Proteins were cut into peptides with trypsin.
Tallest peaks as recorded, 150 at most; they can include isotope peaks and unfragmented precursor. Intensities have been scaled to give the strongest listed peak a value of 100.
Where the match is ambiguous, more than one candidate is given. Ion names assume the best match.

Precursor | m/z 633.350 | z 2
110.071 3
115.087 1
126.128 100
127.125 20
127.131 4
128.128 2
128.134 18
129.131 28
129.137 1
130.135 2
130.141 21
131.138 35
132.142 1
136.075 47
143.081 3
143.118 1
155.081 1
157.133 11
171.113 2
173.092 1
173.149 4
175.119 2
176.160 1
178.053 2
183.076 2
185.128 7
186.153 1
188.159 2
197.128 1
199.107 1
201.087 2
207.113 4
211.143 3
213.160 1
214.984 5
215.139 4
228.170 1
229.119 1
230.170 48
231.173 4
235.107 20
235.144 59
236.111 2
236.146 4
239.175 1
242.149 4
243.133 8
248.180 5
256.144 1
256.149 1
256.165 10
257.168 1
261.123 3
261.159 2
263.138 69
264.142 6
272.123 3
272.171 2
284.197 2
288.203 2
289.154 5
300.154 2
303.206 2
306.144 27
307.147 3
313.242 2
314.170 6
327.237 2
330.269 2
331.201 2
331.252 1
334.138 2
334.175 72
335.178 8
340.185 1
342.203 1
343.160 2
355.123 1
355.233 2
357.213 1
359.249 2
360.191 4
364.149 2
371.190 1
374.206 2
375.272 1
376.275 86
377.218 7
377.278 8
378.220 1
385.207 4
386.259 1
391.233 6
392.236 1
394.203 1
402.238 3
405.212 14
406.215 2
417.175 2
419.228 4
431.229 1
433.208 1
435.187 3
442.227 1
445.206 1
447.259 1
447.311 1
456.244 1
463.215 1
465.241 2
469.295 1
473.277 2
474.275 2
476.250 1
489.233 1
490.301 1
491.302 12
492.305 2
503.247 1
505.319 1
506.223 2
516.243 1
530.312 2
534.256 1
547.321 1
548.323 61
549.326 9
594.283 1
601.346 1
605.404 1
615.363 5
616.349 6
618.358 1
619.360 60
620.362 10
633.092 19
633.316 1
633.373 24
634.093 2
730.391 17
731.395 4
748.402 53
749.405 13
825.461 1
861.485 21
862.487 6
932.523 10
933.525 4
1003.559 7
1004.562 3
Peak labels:
376.275 → y1
491.302 → y2
548.323 → y3
619.360 → y4
748.402 → y5
861.485 → y6
932.523 → y7
1003.559 → y8
263.138 → b2
334.175 → b3
405.212 → b4
359.249 → y1-NH3
530.312 → y3-H2O
601.346 → y4-H2O
730.391 → y5-H2O
235.144 → a2
377.218 → a4
115.087 → int. AA-CO
143.081 → int. AA
157.133 → int. AI-CO
173.092 → int. EA-CO
183.076 → int. EA-H2O
185.128 → int. AI
201.087 → int. EA
207.113 → int. YA-CO
215.139 → int. IE-CO
235.107 → int. YA
243.133 → int. IE
256.165 → int. AAI
306.144 → int. YAA
314.170 → int. AIE
371.190 → int. IEAG
385.207 → int. AAIE
419.228 → int. YAAI
136.075 → imm Y
230.170 → whole tag
126.128 → tag reporter
127.125 → tag reporter
127.131 → tag reporter
128.128 → tag reporter
128.134 → tag reporter
129.131 → tag reporter
129.137 → tag reporter
130.135 → tag reporter
130.141 → tag reporter
131.138 → tag reporter
132.142 → tag reporter 13C
231.173 → whole tag 13C
236.111 → int. YA 13C
236.146 → a2 13C
257.168 → int. AAI 13C
264.142 → b2 13C
307.147 → int. YAA 13C
335.178 → b3 13C
377.278 → y1 13C
378.220 → a4 13C
406.215 → b4 13C
492.305 → y2 13C
549.326 → y3 13C
620.362 → y4 13C
731.395 → y5-H2O 13C
749.405 → y5 13C
862.487 → y6 13C
933.525 → y7 13C
1004.562 → y8 13C
Possible identities: {"VYAAIEAGDK[TMT6plex]": 0.99}
Chemical formula: C54[13C]4H93N12[15N]O18; Calculated mass: 1264.6866 Da; Cleavages seen: 8 of 9; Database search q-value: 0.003; Neutral mass: 1264.685 Da